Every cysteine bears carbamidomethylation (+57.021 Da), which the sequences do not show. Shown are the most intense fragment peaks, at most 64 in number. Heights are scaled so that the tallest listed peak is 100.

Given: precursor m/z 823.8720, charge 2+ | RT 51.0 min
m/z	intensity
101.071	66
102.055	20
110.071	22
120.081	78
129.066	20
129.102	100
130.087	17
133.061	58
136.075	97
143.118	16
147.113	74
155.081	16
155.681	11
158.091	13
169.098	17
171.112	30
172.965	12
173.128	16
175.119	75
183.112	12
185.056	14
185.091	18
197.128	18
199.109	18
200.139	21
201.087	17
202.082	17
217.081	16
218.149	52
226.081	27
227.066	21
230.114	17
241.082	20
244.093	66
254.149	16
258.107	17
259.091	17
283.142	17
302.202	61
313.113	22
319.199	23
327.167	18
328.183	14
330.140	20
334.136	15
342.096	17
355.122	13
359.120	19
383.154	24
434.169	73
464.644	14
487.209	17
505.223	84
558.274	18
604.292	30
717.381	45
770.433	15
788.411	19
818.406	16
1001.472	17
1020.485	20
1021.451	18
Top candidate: DQDEEELALVGDDAK (prob. 0.99)
PTMs: none | Calculated mass: 1645.7319 Da | Backbone bonds with an ion: 8 of 14 | Source protein: Protein ENHANCED DISEASE RESISTANCE 2 C-terminal domain-containing protein (PHATRDRAFT_48806, B7G8F6) | Location: 244-258 | Observed mass: 1645.729 Da | Order not shown by the fragments: D1-Q2, E4-L7, G11-D13
Annotation:
101.071  immonium Q
102.055  immonium E
129.102  y1-H2O+
130.087  y1-NH3+
147.113  y1+
200.139  y2-H2O+
218.149  y2+
226.081  b2-H2O+
227.066  b2-NH3+
244.093  b2+
342.096  b3-NH3+
359.120  b3+
487.209  y5-H2O+
505.223  y5+
604.292  y6+
717.381  y7+
788.411  y8+

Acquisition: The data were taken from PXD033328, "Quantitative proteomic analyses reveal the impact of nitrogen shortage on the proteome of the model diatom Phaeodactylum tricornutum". Sample origin: Phaeodactylum tricornutum. Recorded for this sample: strain: Pt1 CCMP2561; material: cells; time: 7 days. Proteins were proteolysed with trypsin. Spectra from Q Exactive HF, fragmentation method HCD.